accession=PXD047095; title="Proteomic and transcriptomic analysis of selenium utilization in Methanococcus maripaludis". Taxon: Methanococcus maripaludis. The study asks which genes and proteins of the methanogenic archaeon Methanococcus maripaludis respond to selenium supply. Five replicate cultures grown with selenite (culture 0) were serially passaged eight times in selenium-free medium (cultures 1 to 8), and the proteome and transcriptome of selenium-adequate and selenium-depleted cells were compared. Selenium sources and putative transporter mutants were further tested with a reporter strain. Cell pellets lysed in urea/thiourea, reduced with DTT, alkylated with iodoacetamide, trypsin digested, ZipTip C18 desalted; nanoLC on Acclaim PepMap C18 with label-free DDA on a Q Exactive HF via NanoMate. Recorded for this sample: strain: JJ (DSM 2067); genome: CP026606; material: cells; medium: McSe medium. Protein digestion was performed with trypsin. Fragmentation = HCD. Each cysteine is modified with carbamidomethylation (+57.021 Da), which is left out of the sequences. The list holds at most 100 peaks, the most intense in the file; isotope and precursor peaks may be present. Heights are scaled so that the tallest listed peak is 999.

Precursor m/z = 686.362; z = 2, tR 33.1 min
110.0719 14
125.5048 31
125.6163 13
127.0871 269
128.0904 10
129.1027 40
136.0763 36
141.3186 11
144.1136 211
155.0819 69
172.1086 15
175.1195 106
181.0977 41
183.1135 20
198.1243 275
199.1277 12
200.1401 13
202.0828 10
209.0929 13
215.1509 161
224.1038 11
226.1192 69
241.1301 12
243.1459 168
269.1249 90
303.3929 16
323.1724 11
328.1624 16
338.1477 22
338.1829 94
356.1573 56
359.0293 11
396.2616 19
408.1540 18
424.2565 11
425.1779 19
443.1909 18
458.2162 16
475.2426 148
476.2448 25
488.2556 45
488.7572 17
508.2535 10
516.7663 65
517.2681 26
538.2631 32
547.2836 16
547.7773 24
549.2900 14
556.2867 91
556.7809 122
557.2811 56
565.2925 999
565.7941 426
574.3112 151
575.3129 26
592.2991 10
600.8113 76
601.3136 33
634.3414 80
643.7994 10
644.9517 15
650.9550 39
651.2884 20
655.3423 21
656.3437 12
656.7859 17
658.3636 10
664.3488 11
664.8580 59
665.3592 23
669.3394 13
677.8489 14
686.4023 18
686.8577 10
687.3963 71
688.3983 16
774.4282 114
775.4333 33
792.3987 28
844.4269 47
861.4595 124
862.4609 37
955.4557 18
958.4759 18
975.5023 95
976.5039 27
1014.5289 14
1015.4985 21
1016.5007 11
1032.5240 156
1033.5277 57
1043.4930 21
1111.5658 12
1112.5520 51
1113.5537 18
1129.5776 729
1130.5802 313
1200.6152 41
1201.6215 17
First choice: K(+43.01)APGNSSIVHYR (confidence 0.50); alternatively (+43.01)-KAPGNSSIVHYR (confidence 0.35)
These differ only in where the modification sits.
Source protein: Large ribosomal subunit protein eL34 (rpl34e, Q6LZK0) | Taxon: Methanococcus maripaludis | Measured neutral mass: 1370.709 Da
Matched peaks (best match): 175.1195 is y1, 338.1829 is y2, 475.2426 is y3, 574.3112 is y4, 774.4282 is y6, 861.4595 is y7, 975.5023 is y8, 488.2556 is y8^2+, 1032.5240 is y9, 516.7663 is y9^2+, 1129.5776 is y10, 565.2925 is y10^2+, 1200.6152 is y11, 600.8113 is y11^2+, 243.1459 is b2, 458.2162 is y3-NH3, 844.4269 is y7-NH3, 958.4759 is y8-NH3, 1015.4985 is y9-NH3, 508.2535 is y9-NH3^2+, 1111.5658 is y10-H2O, 1112.5520 is y10-NH3, 556.2867 is y10-H2O^2+, 556.7809 is y10-NH3^2+, 592.2991 is y11-NH3^2+, 226.1192 is b2-NH3, 323.1724 is b3-NH3, 144.1136 is a1, 215.1509 is a2, 677.8489 is precursor-NH3^2+, 127.0871 is internal PG-CO, 155.0819 is internal PG, 202.0828 is internal NS, 269.1249 is internal PGN, 356.1573 is internal PGNS, 443.1909 is internal PGNSS, 110.0719 is imm. H, 136.0763 is imm. Y, 128.0904 is internal PG-CO isotope, 476.2448 is y3 isotope, 488.7572 is y8^2+ isotope, 517.2681 is y9^2+ isotope, 557.2811 is y10-NH3^2+ isotope, 565.7941 is y10^2+ isotope, 575.3129 is y4 isotope, 601.3136 is y11^2+ isotope, 775.4333 is y6 isotope, 862.4609 is y7 isotope, 976.5039 is y8 isotope, 1016.5007 is y9-NH3 isotope, 1033.5277 is y9 isotope, 1113.5537 is y10-NH3 isotope, 1130.5802 is y10 isotope, 1201.6215 is y11 isotope